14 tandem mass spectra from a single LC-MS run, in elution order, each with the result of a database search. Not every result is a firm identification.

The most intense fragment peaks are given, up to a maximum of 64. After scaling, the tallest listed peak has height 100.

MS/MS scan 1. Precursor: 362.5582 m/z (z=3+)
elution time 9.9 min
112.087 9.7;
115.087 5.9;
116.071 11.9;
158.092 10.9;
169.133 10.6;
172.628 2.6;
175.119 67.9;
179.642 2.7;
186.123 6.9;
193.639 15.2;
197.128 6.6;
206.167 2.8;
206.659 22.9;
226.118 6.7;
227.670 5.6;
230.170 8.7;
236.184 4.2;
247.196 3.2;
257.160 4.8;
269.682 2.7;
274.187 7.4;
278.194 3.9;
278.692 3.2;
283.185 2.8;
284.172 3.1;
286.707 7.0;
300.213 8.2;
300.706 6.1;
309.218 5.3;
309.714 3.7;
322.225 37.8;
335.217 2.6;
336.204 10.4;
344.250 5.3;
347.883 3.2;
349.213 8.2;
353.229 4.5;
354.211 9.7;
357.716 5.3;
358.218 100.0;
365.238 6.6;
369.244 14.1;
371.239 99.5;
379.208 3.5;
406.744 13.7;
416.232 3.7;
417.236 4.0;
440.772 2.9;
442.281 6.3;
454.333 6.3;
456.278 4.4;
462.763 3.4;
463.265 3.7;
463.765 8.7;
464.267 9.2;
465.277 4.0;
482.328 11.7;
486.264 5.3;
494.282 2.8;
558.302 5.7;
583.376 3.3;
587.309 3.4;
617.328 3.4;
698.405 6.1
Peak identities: 175.119 (y1 +R) | 274.187 (y2 +V) | 371.239 (y3 +P) | 186.123 (y3++) | 486.264 (y4 +D) | 587.309 (y5 +T) | 193.639 (b1++ +[+229.1629]-R) | 300.706 (b3++ +IT) | 358.218 (b4++ +D) | 406.744 (b5++ +P) | 456.278 (b6++ +V) | 158.092 (y1-NH3) | 257.160 (y2-NH3) | 353.229 (y3-H2O) | 354.211 (y3-NH3) | 482.328 (b2-NH3) | 583.376 (b3-NH3) | 698.405 (b4-NH3) | 349.213 (b4-H2O++) | 169.133 (internal PV-CO) | 197.128 (internal PV) | 112.087 (immonium R-NH3) | 230.170 (whole tag)
Leading candidate: [+229.1629]-RITDPVR
Estimated confidence: 0.99
Elemental formula: C44[13C]4H85N14[15N]O13 | Precursor error: -2.6 ppm | Bond coverage: 6 of 6 | Protein's organism: Qipengyuania flava | Cleavage: one end was not made by the enzyme | Residues whose order the peaks leave open: none

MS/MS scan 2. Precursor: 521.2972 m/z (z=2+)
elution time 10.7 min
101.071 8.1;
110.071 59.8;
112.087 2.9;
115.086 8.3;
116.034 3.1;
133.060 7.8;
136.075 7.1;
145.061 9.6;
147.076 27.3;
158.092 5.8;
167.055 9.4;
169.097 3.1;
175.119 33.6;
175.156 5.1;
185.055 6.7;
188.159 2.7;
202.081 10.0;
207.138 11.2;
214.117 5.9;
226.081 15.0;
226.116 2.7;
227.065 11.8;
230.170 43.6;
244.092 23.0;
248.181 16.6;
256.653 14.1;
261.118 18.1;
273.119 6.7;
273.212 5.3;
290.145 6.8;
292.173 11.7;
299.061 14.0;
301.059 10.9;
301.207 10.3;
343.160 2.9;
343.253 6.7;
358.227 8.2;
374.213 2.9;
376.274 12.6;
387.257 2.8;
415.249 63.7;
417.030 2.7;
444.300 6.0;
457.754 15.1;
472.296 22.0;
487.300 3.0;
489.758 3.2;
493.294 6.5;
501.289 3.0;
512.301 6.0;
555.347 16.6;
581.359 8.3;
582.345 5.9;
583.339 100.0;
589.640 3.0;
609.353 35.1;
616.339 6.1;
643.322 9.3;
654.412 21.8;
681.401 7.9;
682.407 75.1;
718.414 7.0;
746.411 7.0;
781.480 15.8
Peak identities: 147.076 (y1 +Q) | 261.118 (y2 +N) | 301.207 (b1 +[+229.1629]-A) | 415.249 (b2 +N) | 512.301 (b3 +P) | 583.339 (b4 +A) | 682.407 (b5 +V) | 781.480 (b6 +V) | 244.092 (y2-NH3) | 343.160 (y3-NH3) | 273.212 (a1) | 387.257 (a2) | 555.347 (a4) | 654.412 (a5) | 101.071 (immonium Q) | 230.170 (whole tag)
Leading candidate: [+229.1629]-ANPAVVNQ
Estimated confidence: 0.99
Elemental formula: C42[13C]4H77N12[15N]O14 | Precursor error: -1.8 ppm | Bond coverage: 7 of 7 | Protein's organism: Qipengyuania flava | Cleavage: one end was not made by the enzyme | Residues whose order the peaks leave open: none

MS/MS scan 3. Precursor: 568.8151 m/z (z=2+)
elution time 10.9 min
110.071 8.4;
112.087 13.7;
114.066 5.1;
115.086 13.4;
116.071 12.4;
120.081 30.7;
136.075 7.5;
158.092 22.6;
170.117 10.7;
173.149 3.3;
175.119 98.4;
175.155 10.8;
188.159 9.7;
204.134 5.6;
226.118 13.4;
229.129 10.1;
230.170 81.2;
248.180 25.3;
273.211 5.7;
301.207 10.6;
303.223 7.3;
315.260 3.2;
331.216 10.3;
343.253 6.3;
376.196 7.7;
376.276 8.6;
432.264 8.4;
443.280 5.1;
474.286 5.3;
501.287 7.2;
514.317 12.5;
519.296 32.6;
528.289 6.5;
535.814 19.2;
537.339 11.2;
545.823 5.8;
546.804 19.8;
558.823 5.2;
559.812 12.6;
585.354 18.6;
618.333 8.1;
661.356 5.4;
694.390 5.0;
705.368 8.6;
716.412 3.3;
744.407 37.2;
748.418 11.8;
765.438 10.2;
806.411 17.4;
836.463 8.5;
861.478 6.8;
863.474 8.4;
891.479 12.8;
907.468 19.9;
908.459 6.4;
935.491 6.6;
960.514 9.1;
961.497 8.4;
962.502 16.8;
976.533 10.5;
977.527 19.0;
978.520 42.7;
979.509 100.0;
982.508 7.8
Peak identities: 175.119 (y1 +R) | 618.333 (y5) | 705.368 (y6 +S) | 806.411 (y7 +T) | 331.216 (b1 +[+229.1629]-T) | 432.264 (b2 +T) | 519.296 (b3 +S) | 744.407 (b5 +PQ) | 891.479 (b6 +F) | 962.502 (b7 +A) | 158.092 (y1-NH3) | 229.129 (y2-NH3) | 376.196 (y3-NH3) | 501.287 (b3-H2O) | 303.223 (a1) | 716.412 (a5) | 863.474 (a6) | 559.812 (parent-H2O++) | 112.087 (immonium R-NH3) | 120.081 (immonium F) | 230.170 (whole tag)
Leading candidate: [+229.1629]-TTSPQFAR
Estimated confidence: 0.99
Elemental formula: C47[13C]4H82N13[15N]O15 | Precursor error: -2.8 ppm | Bond coverage: 6 of 7 | Cleavage: one end was not made by the enzyme | Residues whose order the peaks leave open: P4-Q5

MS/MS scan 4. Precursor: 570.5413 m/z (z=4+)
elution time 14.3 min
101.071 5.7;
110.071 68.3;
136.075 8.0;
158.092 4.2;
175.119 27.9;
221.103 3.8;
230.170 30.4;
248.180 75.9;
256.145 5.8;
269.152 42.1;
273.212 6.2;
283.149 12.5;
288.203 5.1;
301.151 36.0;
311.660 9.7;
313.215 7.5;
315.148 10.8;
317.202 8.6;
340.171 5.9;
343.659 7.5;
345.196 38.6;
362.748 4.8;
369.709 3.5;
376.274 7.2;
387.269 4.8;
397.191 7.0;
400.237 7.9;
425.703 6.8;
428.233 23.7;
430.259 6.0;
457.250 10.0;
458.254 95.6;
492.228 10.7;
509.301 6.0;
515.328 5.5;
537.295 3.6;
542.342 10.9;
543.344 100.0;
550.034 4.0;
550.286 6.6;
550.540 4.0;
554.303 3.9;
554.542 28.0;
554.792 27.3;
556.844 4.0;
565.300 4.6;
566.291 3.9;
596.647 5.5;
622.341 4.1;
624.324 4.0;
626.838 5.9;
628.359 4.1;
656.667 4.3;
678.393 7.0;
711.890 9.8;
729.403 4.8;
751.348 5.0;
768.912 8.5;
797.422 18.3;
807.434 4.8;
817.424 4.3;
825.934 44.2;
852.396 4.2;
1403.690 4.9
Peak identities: 175.119 (y1 +R) | 288.203 (y2 +I) | 387.269 (y3 +V) | 515.328 (y4 +Q) | 678.393 (y5 +Y) | 807.434 (y6 +E) | 317.202 (b1 +[+229.1629]-S) | 158.092 (y1-NH3) | 1403.690 (y13-H2O) | 101.071 (immonium Q) | 110.071 (immonium H) | 136.075 (immonium Y) | 230.170 (whole tag)
Leading candidate: [+229.1629]-SRDMHGGNGISEEYQVIR at M+2
Estimated confidence: 0.70

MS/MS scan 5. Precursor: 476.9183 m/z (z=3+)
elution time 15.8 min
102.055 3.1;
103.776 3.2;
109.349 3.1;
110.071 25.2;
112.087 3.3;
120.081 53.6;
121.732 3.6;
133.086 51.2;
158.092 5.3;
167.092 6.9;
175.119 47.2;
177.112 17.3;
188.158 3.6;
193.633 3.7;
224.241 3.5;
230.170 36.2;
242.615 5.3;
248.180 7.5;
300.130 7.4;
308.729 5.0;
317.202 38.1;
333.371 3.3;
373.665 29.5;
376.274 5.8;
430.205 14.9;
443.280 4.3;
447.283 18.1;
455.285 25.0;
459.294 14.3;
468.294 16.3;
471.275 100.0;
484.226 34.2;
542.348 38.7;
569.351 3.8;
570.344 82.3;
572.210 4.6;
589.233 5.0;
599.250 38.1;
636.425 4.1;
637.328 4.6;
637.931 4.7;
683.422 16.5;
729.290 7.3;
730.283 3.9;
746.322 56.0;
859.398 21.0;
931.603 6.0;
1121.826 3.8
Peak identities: 175.119 (y1 +R) | 484.226 (y3 +H[+57.0215]D) | 242.615 (y3++) | 599.250 (y4 +D) | 300.130 (y4++) | 746.322 (y5 +F) | 373.665 (y5++) | 859.398 (y6 +L) | 430.205 (y6++) | 317.202 (b1 +[+229.1629]-S) | 471.275 (b3 +PG) | 570.344 (b4 +V) | 683.422 (b5 +L) | 158.092 (y1-NH3) | 729.290 (y5-NH3) | 443.280 (a3) | 542.348 (a4) | 572.210 (internal FDH[+57.0215]D) | 110.071 (immonium H) | 112.087 (immonium R-NH3) | 120.081 (immonium F) | 230.170 (whole tag)
Leading candidate: [+229.1629]-SPGVLFDH[+57.0215]DR
Estimated confidence: 0.60
Could also be: [+229.1629]-SPGVLFDHD[+57.0215]R (0.10)

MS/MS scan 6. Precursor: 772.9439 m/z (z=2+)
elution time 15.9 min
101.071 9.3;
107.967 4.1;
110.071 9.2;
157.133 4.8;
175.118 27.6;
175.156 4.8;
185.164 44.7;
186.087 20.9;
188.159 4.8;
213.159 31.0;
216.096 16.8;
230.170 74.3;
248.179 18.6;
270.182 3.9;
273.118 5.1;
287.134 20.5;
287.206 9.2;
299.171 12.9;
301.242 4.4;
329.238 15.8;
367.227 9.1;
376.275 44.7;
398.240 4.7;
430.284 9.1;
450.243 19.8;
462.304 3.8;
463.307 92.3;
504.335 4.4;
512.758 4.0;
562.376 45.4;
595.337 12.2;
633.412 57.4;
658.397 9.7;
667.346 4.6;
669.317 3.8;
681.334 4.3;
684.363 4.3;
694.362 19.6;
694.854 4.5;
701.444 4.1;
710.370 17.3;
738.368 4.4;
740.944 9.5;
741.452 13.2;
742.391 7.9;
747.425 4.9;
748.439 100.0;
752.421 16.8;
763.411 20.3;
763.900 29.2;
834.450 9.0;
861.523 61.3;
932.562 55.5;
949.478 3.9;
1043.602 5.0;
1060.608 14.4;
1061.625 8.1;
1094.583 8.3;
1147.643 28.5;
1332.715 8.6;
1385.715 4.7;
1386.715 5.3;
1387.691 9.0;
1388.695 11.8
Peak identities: 376.275 (y1 +K[+229.1629]) | 463.307 (y2 +S) | 562.376 (y3 +V) | 633.412 (y4 +A) | 748.439 (y5 +D) | 861.523 (y6 +I) | 932.562 (y7 +A) | 1060.608 (y8 +Q) | 1147.643 (y9 +S) | 1332.715 (y11 +GQ) | 213.159 (b2 +VI) | 270.182 (b3 +G) | 398.240 (b4 +Q) | 684.363 (b7 +SQA) | 1043.602 (y8-NH3) | 667.346 (b7-NH3) | 185.164 (a2) | 186.087 (internal GQ) | 216.096 (internal QS) | 273.118 (internal GQS) | 287.134 (internal SQA) | 299.171 (internal IGQ) | 101.071 (immonium Q) | 230.170 (whole tag)
Leading candidate: VIGQSQAIDAVSK[+229.1629]
Estimated confidence: 0.99
Elemental formula: C64[13C]4H118N17[15N]O22 | Precursor error: -2.6 ppm | Bond coverage: 11 of 12 | Protein's organism: Qipengyuania flava | Residues whose order the peaks leave open: V1-I2

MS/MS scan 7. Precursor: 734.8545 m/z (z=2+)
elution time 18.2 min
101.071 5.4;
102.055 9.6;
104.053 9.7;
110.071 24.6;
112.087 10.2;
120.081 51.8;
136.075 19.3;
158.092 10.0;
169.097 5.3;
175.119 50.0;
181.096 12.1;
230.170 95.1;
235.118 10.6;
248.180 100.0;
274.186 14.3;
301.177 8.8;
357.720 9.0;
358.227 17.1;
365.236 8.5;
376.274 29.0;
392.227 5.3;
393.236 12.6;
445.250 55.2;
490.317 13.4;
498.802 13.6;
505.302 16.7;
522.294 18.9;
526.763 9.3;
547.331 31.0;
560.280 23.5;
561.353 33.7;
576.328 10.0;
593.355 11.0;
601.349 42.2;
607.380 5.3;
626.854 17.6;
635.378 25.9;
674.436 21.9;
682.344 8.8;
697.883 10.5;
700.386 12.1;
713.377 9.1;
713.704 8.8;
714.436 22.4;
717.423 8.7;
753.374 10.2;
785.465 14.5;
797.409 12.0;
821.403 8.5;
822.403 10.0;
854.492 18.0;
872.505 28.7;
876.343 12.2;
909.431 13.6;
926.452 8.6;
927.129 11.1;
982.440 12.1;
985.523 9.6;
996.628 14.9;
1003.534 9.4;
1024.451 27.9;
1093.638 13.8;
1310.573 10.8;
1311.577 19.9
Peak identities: 175.119 (y1 +R) | 445.250 (y4 +AAQ) | 560.280 (y5 +D) | 358.227 (b2 +[+229.1629]-GA) | 505.302 (b3 +F) | 576.328 (b4 +A) | 909.431 (b6 +W[+31.9898]D) | 1024.451 (b7 +D) | 158.092 (y1-NH3) | 876.343 (y7-NH3) | 101.071 (immonium Q) | 112.087 (immonium R-NH3) | 120.081 (immonium F) | 230.170 (whole tag)
Leading candidate: [+229.1629]-GAFAW[+31.9898]DDAAQR
Estimated confidence: 0.90
Elemental formula: C61[13C]4H94N17[15N]O21 | Precursor error: -0.1 ppm | Bond coverage: 6 of 10 | Residues whose order the peaks leave open: G1-A2, W5-D6, A8-Q10

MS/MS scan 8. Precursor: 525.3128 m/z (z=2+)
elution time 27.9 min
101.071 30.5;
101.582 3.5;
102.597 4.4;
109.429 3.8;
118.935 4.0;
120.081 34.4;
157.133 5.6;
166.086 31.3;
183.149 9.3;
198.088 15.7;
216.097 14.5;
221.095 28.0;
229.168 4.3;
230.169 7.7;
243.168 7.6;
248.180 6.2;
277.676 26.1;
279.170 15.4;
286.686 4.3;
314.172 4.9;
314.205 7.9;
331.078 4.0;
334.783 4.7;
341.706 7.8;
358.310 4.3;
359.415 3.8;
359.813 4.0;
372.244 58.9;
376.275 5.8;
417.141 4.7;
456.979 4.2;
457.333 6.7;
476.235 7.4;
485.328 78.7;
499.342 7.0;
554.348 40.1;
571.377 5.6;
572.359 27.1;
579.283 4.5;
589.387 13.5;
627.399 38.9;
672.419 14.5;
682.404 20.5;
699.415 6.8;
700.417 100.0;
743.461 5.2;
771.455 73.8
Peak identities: 166.086 (y1 +F) | 279.170 (y2 +L) | 372.244 (b2 +[+229.1629]-AA) | 485.328 (b3 +I) | 572.359 (b4 +S) | 700.417 (b5 +Q) | 771.455 (b6 +A) | 554.348 (b4-H2O) | 682.404 (b5-H2O) | 457.333 (a3) | 672.419 (a5) | 743.461 (a6) | 198.088 (internal SQ-H2O) | 216.097 (internal SQ) | 101.071 (immonium Q) | 120.081 (immonium F) | 230.169 (whole tag)
Leading candidate: [+229.1629]-AAISQALF
Estimated confidence: 0.99
Elemental formula: C46[13C]4H81N10[15N]O13 | Precursor error: -0.9 ppm | Bond coverage: 6 of 7 | Protein's organism: Qipengyuania flava | Cleavage: one end was not made by the enzyme | Residues whose order the peaks leave open: A1-A2

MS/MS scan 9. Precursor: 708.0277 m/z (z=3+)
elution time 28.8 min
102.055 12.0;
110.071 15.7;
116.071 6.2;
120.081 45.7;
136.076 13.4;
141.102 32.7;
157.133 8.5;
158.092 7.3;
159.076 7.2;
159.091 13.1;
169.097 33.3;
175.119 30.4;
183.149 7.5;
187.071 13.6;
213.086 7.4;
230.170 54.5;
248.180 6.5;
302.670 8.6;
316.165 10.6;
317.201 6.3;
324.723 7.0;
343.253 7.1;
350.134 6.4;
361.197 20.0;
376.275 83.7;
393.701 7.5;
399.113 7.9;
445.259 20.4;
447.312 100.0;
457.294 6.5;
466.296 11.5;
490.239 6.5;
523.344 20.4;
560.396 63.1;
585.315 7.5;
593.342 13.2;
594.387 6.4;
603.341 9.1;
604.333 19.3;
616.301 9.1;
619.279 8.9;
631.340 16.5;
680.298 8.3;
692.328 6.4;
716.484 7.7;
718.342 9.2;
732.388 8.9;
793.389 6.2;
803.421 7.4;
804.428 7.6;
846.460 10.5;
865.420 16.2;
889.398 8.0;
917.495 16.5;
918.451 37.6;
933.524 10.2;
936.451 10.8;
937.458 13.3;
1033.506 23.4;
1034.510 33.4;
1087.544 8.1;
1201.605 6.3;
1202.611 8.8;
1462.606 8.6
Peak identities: 175.119 (y1 +R) | 361.197 (y2 +W) | 490.239 (y3 +E) | 619.279 (y4 +E) | 718.342 (y5 +V) | 865.420 (y6 +F) | 936.451 (y7 +A) | 1033.506 (y8 +P) | 1201.605 (y10 +PA) | 317.201 (b1 +[+229.1629]-S) | 445.259 (b2 +Q) | 631.340 (b3 +W) | 732.388 (b4 +T) | 803.421 (b5 +A) | 918.451 (b6 +D) | 158.092 (y1-NH3) | 603.341 (a3) | 316.165 (internal PAF) | 102.055 (immonium E) | 120.081 (immonium F) | 159.091 (immonium W) | 230.170 (whole tag) | 804.428 (b5 M+1) | 937.458 (y7 M+1) | 1034.510 (y8 M+1) | 1202.611 (y10 M+1)
Leading candidate: [+229.1629]-SQWTADPAPAFVEEWR at M+3
Estimated confidence: 0.90
Elemental formula: C95[13C]4H140N23[15N]O28 | Bond coverage: 14 of 15 | Protein's organism: Qipengyuania flava | Residues whose order the peaks leave open: P7-A8

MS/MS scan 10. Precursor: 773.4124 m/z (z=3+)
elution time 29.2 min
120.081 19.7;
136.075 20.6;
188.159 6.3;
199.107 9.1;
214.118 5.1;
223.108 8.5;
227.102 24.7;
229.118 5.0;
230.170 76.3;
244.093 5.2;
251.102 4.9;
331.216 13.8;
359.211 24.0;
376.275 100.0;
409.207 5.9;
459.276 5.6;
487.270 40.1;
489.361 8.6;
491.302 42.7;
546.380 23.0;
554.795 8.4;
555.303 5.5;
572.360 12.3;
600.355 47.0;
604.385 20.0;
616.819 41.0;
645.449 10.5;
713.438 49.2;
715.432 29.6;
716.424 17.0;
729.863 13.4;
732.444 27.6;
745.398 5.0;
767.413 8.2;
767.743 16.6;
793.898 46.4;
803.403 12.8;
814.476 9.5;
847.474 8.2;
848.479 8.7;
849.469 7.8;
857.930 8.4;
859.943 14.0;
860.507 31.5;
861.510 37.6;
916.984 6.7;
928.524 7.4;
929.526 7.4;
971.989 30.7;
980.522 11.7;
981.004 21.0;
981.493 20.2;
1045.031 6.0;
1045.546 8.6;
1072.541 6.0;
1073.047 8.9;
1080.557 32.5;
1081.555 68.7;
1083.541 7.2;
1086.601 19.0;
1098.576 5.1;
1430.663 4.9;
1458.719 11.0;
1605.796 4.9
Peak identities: 376.275 (y1 +K[+229.1629]) | 491.302 (y2 +D) | 604.385 (y3 +I) | 732.444 (y4 +Q) | 616.819 (y8++) | 1458.719 (y10 +PE) | 729.863 (y10++) | 1605.796 (y11 +F) | 803.403 (y11++) | 859.943 (y12++ +I) | 980.522 (y14++ +QI) | 359.211 (b1 +[+229.1629]-E) | 487.270 (b2 +Q) | 600.355 (b3 +I) | 713.438 (b4 +I) | 860.507 (b5 +F) | 1086.601 (b7 +PE) | 331.216 (a1) | 459.276 (a2) | 572.360 (a3) | 767.413 (parent-H2O+++) | 767.743 (parent-NH3+++) | 199.107 (internal PE-CO) | 223.108 (internal SY-CO) | 227.102 (internal PE) | 229.118 (internal ID) | 251.102 (internal SY) | 120.081 (immonium F) | 136.075 (immonium Y) | 230.170 (whole tag)
Leading candidate: [+229.1629]-EQIIFPEISYDQIDK[+229.1629] with a sodium ion in place of a proton (+21.982 Da) (unlocalised)
Estimated confidence: 0.90
Protein's organism: Qipengyuania flava

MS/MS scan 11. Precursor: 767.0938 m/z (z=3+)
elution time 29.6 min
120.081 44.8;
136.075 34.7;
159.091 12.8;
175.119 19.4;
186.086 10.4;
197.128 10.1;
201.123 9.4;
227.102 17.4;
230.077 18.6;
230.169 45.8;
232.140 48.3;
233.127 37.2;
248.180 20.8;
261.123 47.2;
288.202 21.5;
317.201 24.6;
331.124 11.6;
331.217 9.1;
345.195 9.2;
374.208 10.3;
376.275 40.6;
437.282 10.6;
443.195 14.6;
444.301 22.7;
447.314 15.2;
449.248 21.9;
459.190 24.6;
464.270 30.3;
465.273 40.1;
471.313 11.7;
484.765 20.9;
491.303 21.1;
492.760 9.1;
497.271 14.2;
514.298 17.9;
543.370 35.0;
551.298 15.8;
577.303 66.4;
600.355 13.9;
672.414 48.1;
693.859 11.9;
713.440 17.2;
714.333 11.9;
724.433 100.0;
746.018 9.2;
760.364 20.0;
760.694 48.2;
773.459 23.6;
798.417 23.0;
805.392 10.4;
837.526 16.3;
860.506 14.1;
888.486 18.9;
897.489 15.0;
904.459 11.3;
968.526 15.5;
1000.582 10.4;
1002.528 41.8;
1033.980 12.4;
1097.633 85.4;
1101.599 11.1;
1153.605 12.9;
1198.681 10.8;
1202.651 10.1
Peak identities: 175.119 (y1 +R) | 288.202 (y2 +I) | 514.298 (y4 +PE) | 724.433 (y6 +PL) | 1000.582 (y8 +YL) | 1097.633 (y9 +P) | 1198.681 (y10 +T) | 331.217 (b1 +[+229.1629]-T) | 444.301 (b2 +I) | 543.370 (b3 +V) | 672.414 (b4 +E) | 773.459 (b5 +T) | 888.486 (b6 +N[+0.9840]) | 1002.528 (b7 +N) | 1101.599 (b8 +V) | 1202.651 (b9 +T) | 497.271 (y4-NH3) | 331.124 (internal TN[+0.9840]N) | 374.208 (internal PYL) | 136.075 (immonium Y) | 230.169 (whole tag)
Leading candidate: [+229.1629]-TIVETN[+0.9840]NVTPYLPLPEIR
Estimated confidence: 0.95
Elemental formula: C102[13C]4H172N23[15N]O32 | Precursor error: -3.4 ppm | Bond coverage: 14 of 17 | Residues whose order the peaks leave open: Y11-L12, P13-L14, P15-E16

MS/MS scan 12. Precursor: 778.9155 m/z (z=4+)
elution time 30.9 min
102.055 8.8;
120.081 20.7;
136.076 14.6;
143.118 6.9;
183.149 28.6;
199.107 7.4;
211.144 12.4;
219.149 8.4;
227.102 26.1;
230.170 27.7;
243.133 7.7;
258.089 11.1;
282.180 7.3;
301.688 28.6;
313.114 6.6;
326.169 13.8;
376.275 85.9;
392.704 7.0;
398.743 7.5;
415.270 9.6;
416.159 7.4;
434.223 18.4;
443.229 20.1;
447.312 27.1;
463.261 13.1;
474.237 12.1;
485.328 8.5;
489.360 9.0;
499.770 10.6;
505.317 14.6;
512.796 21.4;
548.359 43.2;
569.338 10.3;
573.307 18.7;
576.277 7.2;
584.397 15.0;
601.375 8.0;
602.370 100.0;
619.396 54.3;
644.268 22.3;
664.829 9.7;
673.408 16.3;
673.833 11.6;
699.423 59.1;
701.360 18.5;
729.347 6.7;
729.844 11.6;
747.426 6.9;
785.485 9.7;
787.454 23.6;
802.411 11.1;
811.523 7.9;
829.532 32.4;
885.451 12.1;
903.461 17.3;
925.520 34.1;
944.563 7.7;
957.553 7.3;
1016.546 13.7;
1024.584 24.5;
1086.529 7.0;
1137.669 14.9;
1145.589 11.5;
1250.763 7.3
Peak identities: 376.275 (y1 +K[+229.1629]) | 505.317 (y2 +E) | 602.370 (y3 +P) | 301.688 (y3++) | 673.408 (y4 +A) | 787.454 (y5 +N) | 957.553 (y7 +GI) | 474.237 (b2 +[+229.1629]-ED) | 573.307 (b3 +V) | 701.360 (b4 +Q) | 802.411 (b5 +T) | 903.461 (b6 +T) | 1016.546 (b7 +L) | 1145.589 (b8 +E) | 885.451 (b6-H2O) | 102.055 (immonium E) | 120.081 (immonium F) | 136.076 (immonium Y) | 230.170 (whole tag)
Leading candidate: [+229.1629]-EDVQTTLEDSELVFVGYGINAPEK[+229.1629] at M+1
Estimated confidence: 0.90
Elemental formula: C133[13C]8H221N29[15N]2O47 | Bond coverage: 13 of 23 | Protein's organism: Qipengyuania flava | Residues whose order the peaks leave open: E1-D2, D9-Y17, G18-I19

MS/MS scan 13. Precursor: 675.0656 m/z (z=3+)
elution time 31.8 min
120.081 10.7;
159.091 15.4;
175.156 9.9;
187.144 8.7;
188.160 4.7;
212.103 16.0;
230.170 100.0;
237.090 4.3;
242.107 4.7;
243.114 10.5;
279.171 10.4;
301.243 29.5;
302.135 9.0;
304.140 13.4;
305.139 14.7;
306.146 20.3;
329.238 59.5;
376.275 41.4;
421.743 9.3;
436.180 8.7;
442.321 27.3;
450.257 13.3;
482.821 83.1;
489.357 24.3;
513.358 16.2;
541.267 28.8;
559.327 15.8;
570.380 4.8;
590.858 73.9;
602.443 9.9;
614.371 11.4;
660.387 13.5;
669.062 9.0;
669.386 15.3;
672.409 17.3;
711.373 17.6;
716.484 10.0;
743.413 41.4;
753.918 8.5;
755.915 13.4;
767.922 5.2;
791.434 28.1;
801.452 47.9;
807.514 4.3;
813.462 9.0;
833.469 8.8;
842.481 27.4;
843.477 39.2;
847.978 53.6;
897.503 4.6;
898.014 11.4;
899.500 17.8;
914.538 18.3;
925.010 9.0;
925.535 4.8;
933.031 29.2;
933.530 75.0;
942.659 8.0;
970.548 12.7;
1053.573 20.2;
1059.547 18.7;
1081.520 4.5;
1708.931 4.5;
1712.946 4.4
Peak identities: 376.275 (y1 +K[+229.1629]) | 489.357 (y2 +L) | 602.443 (y3 +L) | 716.484 (y4 +N) | 942.659 (y6 +LL) | 590.858 (y8++ +TD[+21.9819]) | 755.915 (y12++) | 791.434 (y13++ +A) | 847.978 (y14++ +L) | 329.238 (b1 +[+229.1629]-V) | 442.321 (b2 +L) | 513.358 (b3 +A) | 570.380 (b4 +G) | 843.477 (b7 +GTD) | 301.243 (a1) | 669.062 (parent-H2O+++) | 669.386 (parent-NH3+++) | 230.170 (whole tag)
Leading candidate: [+229.1629]-VLAGGTDTDLLNLLK[+229.1629] with a sodium ion in place of a proton (+21.982 Da) (unlocalised)
Estimated confidence: 0.90
Protein's organism: Qipengyuania flava

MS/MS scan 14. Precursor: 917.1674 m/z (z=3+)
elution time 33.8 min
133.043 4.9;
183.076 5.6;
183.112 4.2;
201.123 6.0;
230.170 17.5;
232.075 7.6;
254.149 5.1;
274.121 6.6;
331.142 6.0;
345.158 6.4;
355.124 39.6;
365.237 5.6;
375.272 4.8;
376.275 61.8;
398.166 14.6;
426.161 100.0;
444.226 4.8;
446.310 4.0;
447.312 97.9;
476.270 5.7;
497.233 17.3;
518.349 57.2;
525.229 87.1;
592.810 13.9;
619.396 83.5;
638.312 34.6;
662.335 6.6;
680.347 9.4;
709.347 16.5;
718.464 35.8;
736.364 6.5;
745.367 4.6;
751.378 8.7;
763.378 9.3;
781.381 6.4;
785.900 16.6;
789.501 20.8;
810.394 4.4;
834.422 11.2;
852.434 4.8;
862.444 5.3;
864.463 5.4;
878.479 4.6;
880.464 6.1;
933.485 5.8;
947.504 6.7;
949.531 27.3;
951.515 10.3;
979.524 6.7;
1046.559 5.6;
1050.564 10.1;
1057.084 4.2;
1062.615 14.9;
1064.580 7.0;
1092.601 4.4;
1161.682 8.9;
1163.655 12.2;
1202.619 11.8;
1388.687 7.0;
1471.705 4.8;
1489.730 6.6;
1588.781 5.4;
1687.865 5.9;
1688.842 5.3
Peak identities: 376.275 (y1 +K[+229.1629]) | 447.312 (y2 +A) | 518.349 (y3 +A) | 619.396 (y4 +T) | 718.464 (y5 +V) | 789.501 (y6 +A) | 949.531 (y7 +C[+57.0215]) | 1062.615 (y8 +L) | 1161.682 (y9 +V) | 1202.619 (b10) | 1388.687 (b12 +GE) | 1489.730 (b13 +T) | 1687.865 (b15 +VV) | 183.112 (internal TV-H2O) | 201.123 (internal TV) | 232.075 (internal C[+57.0215]A) | 274.121 (internal LC[+57.0215]) | 331.142 (internal C[+57.0215]AV) | 345.158 (internal LC[+57.0215]A) | 444.226 (internal VLC[+57.0215]A) | 133.043 (immonium C(cam)) | 230.170 (whole tag)
Leading candidate: [+229.1629]-Q[-17.0265]ADGAVLATYGETVVLC[+57.0215]AVTAAK[+229.1629]
Estimated confidence: 0.60

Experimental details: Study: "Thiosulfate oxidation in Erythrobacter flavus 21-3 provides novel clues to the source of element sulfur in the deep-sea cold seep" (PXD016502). The biological source of the sample is Qipengyuania flava. The sample: strain: 21-3; genome: CP032228; material: cells; genotype: wild type; medium: 2216E marine broth in artificial seawater. Proteins were proteolysed with trypsin. MS/MS on Q Exactive Plus, fragmentation by HCD.